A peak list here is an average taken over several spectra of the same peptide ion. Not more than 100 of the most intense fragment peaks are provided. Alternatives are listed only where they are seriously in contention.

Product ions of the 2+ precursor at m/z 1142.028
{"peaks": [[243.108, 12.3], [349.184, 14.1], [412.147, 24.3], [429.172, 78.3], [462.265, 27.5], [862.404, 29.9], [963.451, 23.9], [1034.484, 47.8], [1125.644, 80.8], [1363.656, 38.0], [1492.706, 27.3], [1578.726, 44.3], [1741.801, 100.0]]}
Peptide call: NGAN[+0.9840]AIYSGASEIATGNNDLSSR
P(correct): 0.60
Alternative assignments: N[+0.9840]GANAIYSGASEIATGNNDLSSR, 0.30
Source protein: Methyl-accepting chemotaxis protein I (tsr, P02942)
Location: 272-294
Matched peaks (best match): 1741.801 -> y17, 429.172 -> b5, 1034.484 -> y10, 1578.726 -> y16, 1363.656 -> y13, 862.404 -> y8, 462.265 -> y4, 412.147 -> b5-NH3, 963.451 -> y9, 349.184 -> y3, 243.108 -> b3

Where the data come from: Material from Escherichia coli was analysed. Precursor fragmentation: HCD.